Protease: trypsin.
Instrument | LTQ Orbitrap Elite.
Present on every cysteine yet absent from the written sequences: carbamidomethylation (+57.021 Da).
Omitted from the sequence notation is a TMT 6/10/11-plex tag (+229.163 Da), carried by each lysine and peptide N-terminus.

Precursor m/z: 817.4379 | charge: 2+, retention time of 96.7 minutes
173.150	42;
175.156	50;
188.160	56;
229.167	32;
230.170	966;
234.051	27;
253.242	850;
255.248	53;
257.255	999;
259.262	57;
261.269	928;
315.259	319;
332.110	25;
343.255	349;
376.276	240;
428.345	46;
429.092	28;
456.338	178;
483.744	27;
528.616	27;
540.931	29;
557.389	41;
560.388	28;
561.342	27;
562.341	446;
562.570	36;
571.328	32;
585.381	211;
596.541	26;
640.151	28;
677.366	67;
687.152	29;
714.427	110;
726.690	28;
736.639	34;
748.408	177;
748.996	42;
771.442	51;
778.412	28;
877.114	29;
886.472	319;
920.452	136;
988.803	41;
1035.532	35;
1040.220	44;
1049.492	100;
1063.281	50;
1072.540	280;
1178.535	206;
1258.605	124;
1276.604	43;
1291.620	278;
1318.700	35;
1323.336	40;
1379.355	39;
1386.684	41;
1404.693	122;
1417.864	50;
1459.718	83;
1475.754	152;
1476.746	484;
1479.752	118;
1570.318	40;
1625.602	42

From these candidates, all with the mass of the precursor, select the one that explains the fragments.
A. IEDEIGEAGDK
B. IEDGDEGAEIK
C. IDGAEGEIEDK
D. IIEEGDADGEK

Candidate D: IIEEGDADGEK. The b and y ions that match come to 6 for A, 4 for B, 4 for C and 16 for D.

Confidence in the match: 0.99
Peak annotations: 376.276 = y1, 562.341 = y3, 677.366 = y4, 748.408 = y5, 920.452 = y7, 1049.492 = y8, 1178.535 = y9, 1291.620 = y10, 343.255 = b1, 456.338 = b2, 585.381 = b3, 714.427 = b4, 771.442 = b5, 886.472 = b6, 1072.540 = b8, 1258.605 = b10, 315.259 = a1, 428.345 = a2, 557.389 = a3, 230.170 = intact tag